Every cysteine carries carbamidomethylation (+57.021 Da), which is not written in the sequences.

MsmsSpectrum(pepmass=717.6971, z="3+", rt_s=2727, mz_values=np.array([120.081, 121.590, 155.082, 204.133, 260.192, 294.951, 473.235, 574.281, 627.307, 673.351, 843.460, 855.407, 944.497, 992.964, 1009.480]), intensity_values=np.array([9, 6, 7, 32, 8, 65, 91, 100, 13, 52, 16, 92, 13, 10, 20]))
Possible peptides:
* YPTPPAPMPGPTTGLVTGPDGK [90%]
PTMs: none
Chemical formula: C97H151N23O30S
Mass error: -1.1 ppm
Bonds covered: 9 of 21
Source protein: Lipopolysaccharide-induced tumor necrosis factor-alpha factor (LITAF, Q99732)
Annotation: 574.281 = y6 | 855.407 = b8 | 473.235 = y5 | 673.351 = y7 | 204.133 = y2 | 1009.480 = b10 | 843.460 = y9 | 944.497 = y10 | 627.307 = b6 | 155.082 = int. PG

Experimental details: The material is from Homo sapiens. Precursors were fragmented using HCD.